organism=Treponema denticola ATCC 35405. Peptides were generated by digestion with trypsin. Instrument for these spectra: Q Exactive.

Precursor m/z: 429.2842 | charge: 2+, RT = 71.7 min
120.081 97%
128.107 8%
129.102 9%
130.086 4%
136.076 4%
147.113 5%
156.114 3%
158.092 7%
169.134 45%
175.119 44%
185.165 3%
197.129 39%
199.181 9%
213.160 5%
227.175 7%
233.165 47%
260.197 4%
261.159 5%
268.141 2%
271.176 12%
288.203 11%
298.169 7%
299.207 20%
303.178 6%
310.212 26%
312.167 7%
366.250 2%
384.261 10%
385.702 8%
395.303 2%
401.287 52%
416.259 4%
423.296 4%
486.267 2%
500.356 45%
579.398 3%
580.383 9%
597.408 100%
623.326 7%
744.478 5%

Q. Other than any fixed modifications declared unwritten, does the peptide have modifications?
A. No, none.

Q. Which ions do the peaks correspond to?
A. 175.119 = y1, 288.203 = y2, 401.287 = y3, 500.356 = y4, 597.408 = y5, 299.207 = y5++, 744.478 = y6, 261.159 = b2, 158.092 = y1-NH3, 271.176 = y2-NH3, 384.261 = y3-NH3, 580.383 = y5-NH3, 233.165 = a2, 169.134 = int PV-CO, 185.165 = int VL-CO, 197.129 = int PV, 199.181 = int LI-CO, 213.160 = int VL, 227.175 = int LI, 310.212 = int PVL, 423.296 = int PVLI, 120.081 = imm F

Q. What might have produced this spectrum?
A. IFPVLIR [0.99]

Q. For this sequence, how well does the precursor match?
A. The computed m/z is 429.2840; the error is therefore +0.5 ppm.